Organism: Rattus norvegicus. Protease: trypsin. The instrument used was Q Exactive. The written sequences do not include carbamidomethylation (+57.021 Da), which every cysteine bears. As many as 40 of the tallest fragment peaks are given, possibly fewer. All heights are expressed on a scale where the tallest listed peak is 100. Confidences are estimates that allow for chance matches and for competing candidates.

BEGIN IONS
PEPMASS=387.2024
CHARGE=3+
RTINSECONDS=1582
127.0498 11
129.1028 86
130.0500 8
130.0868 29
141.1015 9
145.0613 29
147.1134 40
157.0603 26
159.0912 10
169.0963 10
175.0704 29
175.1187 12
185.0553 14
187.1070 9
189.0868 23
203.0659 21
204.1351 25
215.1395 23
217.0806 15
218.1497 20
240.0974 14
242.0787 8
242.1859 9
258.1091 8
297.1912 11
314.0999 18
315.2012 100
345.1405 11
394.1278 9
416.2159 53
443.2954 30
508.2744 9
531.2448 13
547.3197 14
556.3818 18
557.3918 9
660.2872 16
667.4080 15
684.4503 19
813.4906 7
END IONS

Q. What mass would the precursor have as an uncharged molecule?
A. Take the m/z, subtract 1.00728, multiply what remains by 3, and you get 1158.585 Da.

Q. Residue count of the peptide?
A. Residue count: 11.

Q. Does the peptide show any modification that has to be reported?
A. Nope.

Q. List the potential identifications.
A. GSDSEQLKPAK (confident, 99%)

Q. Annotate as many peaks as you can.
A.
- b2-H2O, 127.0498
- y1-H2O, 129.1028
- y1-NH3, 130.0868
- internal PA-CO, 141.1015
- b2, 145.0613
- y1, 147.1134
- internal PA, 169.0963
- internal SD-CO, 175.0704
- internal SD-H2O, 185.0553
- internal SE-CO, 189.0868
- internal SD, 203.0659
- internal SE, 217.0806
- y2, 218.1497
- internal EQ-H2O, 240.0974
- b3-H2O, 242.0787
- internal LK, 242.1859
- internal EQ, 258.1091
- y3-H2O, 297.1912
- y3, 315.2012
- internal SEQ, 345.1405
- y4, 443.2954
- y9^2, 508.2744
- y5, 556.3818
- y6-NH3, 667.4080
- y6, 684.4503
- y7, 813.4906

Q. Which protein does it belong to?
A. Electron transfer flavoprotein-ubiquinone oxidoreductase, mitochondrial (Etfdh, Q6UPE1), residues 489 to 499.

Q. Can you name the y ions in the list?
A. y1, y2, y3, y4, y5, y6, y7 and y9.